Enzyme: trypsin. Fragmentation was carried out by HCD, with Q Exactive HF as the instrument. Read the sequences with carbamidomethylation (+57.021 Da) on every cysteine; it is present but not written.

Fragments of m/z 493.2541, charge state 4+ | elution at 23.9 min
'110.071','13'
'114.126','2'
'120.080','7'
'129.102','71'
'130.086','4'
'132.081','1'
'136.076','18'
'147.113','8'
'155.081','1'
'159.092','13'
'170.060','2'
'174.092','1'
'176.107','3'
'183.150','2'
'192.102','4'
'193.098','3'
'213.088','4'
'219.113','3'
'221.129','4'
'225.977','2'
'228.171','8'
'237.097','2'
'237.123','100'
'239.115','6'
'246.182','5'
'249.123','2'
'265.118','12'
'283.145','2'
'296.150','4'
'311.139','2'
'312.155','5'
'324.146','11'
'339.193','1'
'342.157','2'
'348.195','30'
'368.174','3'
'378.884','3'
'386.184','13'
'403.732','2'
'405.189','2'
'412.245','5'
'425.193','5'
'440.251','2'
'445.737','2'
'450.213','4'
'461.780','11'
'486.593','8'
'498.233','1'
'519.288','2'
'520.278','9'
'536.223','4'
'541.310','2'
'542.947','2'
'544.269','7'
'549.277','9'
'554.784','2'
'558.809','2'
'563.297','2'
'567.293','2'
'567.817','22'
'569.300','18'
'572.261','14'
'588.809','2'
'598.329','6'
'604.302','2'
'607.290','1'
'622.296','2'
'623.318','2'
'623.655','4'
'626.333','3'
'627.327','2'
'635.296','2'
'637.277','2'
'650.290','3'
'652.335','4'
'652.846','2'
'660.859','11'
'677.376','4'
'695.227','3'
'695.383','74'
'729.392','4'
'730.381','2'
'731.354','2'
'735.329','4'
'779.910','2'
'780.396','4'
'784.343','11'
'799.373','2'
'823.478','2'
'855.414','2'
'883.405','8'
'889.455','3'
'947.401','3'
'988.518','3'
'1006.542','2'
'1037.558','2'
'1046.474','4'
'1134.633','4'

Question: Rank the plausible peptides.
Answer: TYFTHWPDVKPGSAHVK, 99%

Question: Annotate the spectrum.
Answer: 110.071 imm. H, 120.080 imm. F, 129.102 y1-H2O, 130.086 y1-NH3, 136.076 imm. Y, 147.113 y1, 155.081 int PG, 159.092 imm. W, 213.088 int PD, 221.129 int FT-CO, 228.171 y2-H2O, 237.123 a2, 239.115 int TH, 246.182 y2, 249.123 int FT, 265.118 b2, 283.145 int YF-CO, 296.150 int HW-CO, 311.139 int YF, 312.155 int PDV, 324.146 int HW, 339.193 y7-H2O 2+, 348.195 y7 2+, 368.174 int FTH-H2O, 378.884 y11 3+, 386.184 int FTH, 403.732 y8-NH3 2+, 412.245 y8 2+, 425.193 int THW, 440.251 int PDVK, 450.213 int PGSAH, 461.780 y9 2+, 486.593 y13 3+, 498.233 int WPDV, 519.288 y10 2+, 520.278 y14 3+, 536.223 int HWPD, 541.310 y5, 549.277 int PGSAHV, 558.809 y11-H2O 2+, 567.817 y11 2+, 569.300 y15 3+, 572.261 int FTHW, 598.329 y6, 622.296 a5, 623.655 y16 3+, 650.290 b5, 652.335 y12-NH3 2+, 660.859 y12 2+, 677.376 y7-H2O, 695.383 y7, 729.392 y13 2+, 779.910 y14 2+, 823.478 y8, 1037.558 y10, 1134.633 y11